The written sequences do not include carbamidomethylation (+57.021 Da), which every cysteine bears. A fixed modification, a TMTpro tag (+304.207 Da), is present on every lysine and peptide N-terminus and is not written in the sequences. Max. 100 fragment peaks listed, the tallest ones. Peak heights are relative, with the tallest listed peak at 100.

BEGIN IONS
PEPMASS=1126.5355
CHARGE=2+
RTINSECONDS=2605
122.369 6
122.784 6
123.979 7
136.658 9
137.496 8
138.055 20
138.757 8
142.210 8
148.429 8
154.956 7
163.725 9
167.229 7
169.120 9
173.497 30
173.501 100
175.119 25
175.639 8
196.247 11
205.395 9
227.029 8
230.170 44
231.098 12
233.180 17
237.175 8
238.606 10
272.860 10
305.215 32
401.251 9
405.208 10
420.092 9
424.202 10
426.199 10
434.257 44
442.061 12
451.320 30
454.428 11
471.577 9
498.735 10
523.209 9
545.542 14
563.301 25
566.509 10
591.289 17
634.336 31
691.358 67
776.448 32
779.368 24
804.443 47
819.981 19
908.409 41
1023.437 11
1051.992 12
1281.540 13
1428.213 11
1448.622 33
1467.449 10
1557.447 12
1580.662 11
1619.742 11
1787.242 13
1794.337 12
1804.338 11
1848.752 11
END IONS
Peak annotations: y1 +R at 175.119, y3 +TE at 405.208, y4 +W at 591.289, y6 +TS at 779.368, y7 +E at 908.409, y8 +D at 1023.437, y13 at 1448.622, b1 +E at 434.257, b2 +E at 563.301, b3 +A at 634.336, b4 +G at 691.358, b5 +L at 804.443, a5 at 776.448, internal PAAGE at 426.199, tag ion at 305.215
Top candidate: EEAGLPAAGEDETSWTER - 99%
Modified residues: only the fixed ones | Formula: C89[13C]7H147N23[15N]2O37 | Precursor mass error: -0.0 ppm | Matched intensity: 40% | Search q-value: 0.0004 | Order taken from the database: P6-E10, T13-S14, T16-E17

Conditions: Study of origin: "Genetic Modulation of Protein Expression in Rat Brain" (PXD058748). This sample is of Rattus norvegicus origin. The sample: material: whole brain. The peptides result from digestion with trypsin. Run on Orbitrap Fusion, fragmented with HCD.